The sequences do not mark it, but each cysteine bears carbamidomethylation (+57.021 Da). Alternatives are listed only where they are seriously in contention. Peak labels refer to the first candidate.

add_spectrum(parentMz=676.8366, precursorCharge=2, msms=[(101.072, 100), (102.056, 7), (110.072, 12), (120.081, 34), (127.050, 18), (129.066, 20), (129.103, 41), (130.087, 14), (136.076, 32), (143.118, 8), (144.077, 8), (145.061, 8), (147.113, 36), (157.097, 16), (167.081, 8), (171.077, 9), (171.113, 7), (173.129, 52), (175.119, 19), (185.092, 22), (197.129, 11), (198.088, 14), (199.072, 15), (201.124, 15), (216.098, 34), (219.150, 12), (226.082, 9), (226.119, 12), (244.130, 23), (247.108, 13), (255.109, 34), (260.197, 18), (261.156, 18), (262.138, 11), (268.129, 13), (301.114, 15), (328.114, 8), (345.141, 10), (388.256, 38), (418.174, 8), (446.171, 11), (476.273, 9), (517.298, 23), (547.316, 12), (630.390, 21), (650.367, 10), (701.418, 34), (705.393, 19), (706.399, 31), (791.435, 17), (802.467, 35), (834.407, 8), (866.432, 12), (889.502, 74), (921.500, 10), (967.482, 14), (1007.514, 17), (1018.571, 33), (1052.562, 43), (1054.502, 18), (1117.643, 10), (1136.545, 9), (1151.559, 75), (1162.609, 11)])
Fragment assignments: 147.113 = y1+; 260.197 = y2+; 388.256 = y4+; 517.298 = y5+; 701.418 = y7+; 802.467 = y8+; 889.502 = y9+; 1052.562 = y10+; 301.114 = b3+; 129.103 = y1-H2O+; 130.087 = y1-NH3+; 1162.609 = y11-H2O+; 446.171 = b4-H2O+; 145.061 = a2+; 101.072 = Imm-Q; 102.056 = Imm-E; 136.076 = Imm-Y
Peptide matches: {"GS[Formyl]QYSTALEGALK": "45%", "[Formyl]-GSQYSTALEGALK": "35%"}
The peaks do not settle the modification site.
Observed mass: 1351.659 Da

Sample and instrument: This sample is of Sordaria macrospora origin. The sample: material: mycelium; medium: Sordaria Westergaard's medium with 50 nM biotin and 40 mg/L arginine; time: 4 days growth; treatment: biotin boost 10 µM, 30 min; extract: biotin affinity purification (Strep-Tactin). Protein cleavage by trypsin. Which instrument? Q Exactive HF. Fragments with a clear isotope pattern were recalculated as singly charged ions.